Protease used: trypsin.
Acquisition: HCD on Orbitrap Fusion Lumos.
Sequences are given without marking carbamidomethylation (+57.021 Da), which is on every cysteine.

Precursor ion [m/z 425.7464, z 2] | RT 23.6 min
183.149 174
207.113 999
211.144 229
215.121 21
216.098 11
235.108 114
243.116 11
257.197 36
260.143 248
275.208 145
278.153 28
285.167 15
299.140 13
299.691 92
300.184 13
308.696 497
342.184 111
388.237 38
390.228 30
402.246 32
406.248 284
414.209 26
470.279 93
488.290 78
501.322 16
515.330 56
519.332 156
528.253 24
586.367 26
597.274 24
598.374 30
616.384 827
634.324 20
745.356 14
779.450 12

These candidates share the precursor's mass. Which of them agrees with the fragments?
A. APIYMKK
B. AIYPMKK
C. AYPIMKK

Candidate C.

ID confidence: confident
What each peak is:
y2+	275.208
y3+	406.248
y4+	519.332
y5+	616.384
y5++	308.696
y6+	779.450
y6++	390.228
b2+	235.108
y2-H2O+	257.197
y3-H2O+	388.237
y4-H2O+	501.322
y5-NH3++	300.184
a2+	207.113
PI-CO internal	183.149
PI internal	211.144
MK internal	260.143
PIM internal	342.184
PIMK internal	470.279